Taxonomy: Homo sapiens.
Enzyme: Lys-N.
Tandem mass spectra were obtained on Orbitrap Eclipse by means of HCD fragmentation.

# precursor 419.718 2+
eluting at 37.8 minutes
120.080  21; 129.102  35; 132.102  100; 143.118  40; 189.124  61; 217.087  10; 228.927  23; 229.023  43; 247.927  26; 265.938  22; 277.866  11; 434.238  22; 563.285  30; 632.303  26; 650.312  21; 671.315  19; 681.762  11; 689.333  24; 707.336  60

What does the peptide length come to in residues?
8 residues long.

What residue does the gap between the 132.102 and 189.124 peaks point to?
The gap is 57.022, which matches glycine (G), residue mass 57.021.

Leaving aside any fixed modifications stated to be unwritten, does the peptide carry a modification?
No, nothing to report.

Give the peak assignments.
y1 = 132.102, y2 = 189.124, b4 = 434.238, b5 = 563.285, b6 = 650.312, b7 = 707.336, b6-H2O = 632.303, b7-H2O = 689.333, F immonium = 120.080

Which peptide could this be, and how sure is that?
  KGTFESGL [0.99]